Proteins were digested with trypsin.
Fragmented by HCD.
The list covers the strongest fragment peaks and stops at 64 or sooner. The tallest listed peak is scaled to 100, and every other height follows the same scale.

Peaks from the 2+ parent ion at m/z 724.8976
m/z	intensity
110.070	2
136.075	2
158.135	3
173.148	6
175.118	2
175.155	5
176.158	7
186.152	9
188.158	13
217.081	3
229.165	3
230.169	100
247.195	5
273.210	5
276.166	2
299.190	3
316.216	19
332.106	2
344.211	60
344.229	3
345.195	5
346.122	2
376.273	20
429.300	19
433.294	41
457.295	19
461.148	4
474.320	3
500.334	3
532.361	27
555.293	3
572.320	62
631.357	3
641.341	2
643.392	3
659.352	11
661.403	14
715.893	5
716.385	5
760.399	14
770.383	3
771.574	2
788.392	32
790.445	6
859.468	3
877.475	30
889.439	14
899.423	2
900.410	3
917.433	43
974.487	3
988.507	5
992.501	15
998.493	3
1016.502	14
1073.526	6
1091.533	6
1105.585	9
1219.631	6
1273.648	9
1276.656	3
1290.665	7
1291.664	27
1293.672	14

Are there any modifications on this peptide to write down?
Yep: a TMT 6/10/11-plex tag on the N-terminus and a TMT 6/10/11-plex tag on K9.

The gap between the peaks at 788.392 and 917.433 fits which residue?
The gap amounts to 129.041; the matching residue is glutamate (E) at residue mass 129.043.

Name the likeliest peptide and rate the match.
- [+229.1629]-NIDSEEVGK[+229.1629]	very high, 99%

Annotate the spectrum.
intact tag	230.169
b3	572.320
b1	344.211
b6	917.433
y2	433.294
b5	788.392
y6	877.475
y3	532.361
y1	376.273
b2	457.295
a1	316.216
a2	429.300
y7	992.501
a5	760.399
y4	661.403
a6	889.439
b7	1016.502
b4	659.352
y8	1105.585
y5	790.445
b8	1073.526
precursor-H2O^2	715.893
a7	988.507
precursor-NH3^2	716.385
DSEE internal	461.148
SE internal	217.081
b7-H2O	998.493
b3-NH3	555.293
b6-NH3	900.410
a4	631.357
b5-H2O	770.383
y4-H2O	643.392
y7-H2O	974.487
y6-H2O	859.468
b6-H2O	899.423
b4-H2O	641.341
SEE internal	346.122
DSE internal	332.106

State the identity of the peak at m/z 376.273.
The ion y1 gives the peak at m/z 376.273; it corresponds to the last residue (K), charge 1+.